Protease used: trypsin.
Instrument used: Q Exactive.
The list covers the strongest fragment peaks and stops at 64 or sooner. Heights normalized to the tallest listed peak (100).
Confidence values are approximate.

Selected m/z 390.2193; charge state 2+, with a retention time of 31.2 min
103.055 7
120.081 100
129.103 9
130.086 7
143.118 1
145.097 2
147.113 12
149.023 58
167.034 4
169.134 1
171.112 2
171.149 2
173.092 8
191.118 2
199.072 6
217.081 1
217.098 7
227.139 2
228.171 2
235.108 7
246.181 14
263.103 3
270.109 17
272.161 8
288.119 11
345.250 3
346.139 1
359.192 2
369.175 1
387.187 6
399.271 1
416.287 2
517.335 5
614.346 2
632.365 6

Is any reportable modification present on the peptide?
No, none.

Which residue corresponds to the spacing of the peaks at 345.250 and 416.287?
Between the peaks lies a gap of 71.037, matching alanine (A), for which the residue mass is 71.037.

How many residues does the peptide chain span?
The peptide has 7 residues.

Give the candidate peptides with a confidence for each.
FDTAVVK
Probability correct: 0.99
Lower-ranked matches: none close

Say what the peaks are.
120.081 = immonium F, 270.109 = int DTA-H2O, 246.181 = y2, 147.113 = y1, 288.119 = int DTA, 129.103 = y1-H2O, 272.161 = int TAV, 173.092 = int TA, 235.108 = a2, 130.086 = y1-NH3, 387.187 = int DTAV, 199.072 = int DT-H2O, 632.365 = y6, 517.335 = y5, 345.250 = y3, 263.103 = b2, 145.097 = int TA-CO, 171.112 = int AV, 416.287 = y4, 614.346 = y6-H2O, 228.171 = y2-H2O, 217.081 = int DT, 346.139 = b3-H2O, 143.118 = int AV-CO

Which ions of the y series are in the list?
y1, y2, y3, y4, y5 and y6.

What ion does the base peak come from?
m/z 120.081 is assigned as immonium F, that is, the immonium ion of phenylalanine.

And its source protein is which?
Urocanate reductase (FUT82_06015, A0AAE6ISU1, Treponema phagedenis), residues 116 to 122; number of other genes with the same peptide: 3.

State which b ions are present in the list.
b2.